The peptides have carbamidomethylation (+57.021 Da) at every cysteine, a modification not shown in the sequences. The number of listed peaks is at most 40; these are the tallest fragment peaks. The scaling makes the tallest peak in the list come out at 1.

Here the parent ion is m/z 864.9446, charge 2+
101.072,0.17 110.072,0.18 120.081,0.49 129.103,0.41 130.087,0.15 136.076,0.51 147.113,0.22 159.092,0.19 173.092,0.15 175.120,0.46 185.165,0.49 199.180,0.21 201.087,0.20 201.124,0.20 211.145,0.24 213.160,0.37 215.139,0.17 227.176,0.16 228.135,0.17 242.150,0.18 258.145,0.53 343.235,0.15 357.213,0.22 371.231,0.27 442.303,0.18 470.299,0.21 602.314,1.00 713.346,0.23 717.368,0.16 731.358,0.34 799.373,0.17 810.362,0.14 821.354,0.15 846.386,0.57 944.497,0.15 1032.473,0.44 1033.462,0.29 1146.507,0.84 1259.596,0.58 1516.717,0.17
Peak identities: 147.113: y1 | 602.314: y5 | 731.358: y6 | 846.386: y7 | 1032.473: y8 | 1146.507: y9 | 1259.596: y10 | 1516.717: y13 | 213.160: b2 | 357.213: b4 | 470.299: b5 | 129.103: y1-H2O | 130.087: y1-NH3 | 258.145: y2-H2O | 713.346: y6-H2O | 185.165: a2 | 442.303: a5 | 199.180: int. LL-CO | 201.124: int. LS | 227.176: int. LL | 228.135: int. LN | 371.231: int. LSGL | 101.072: Q immonium | 159.092: W immonium
Leading candidate: VLSGLLNWDEPTQEK (prob. 99%)
Mods: none | Formula: C77H121N19O26 | Matched intensity: 69% | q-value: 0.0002 | Protein match: GRIP domain-containing protein (28H13.345, Q586W4) | Position in protein: 937-951 | Measured neutral mass: 1727.875 Da

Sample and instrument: Sample: Trypanosoma brucei. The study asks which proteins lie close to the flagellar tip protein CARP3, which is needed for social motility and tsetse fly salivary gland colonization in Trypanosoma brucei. Recorded for this sample: material: cells; time: bloodstream form. Digestion was done with trypsin. Spectrometer: Q Exactive. Multiply charged fragments may be listed at their singly charged m/z, since the data were charge-deconvoluted.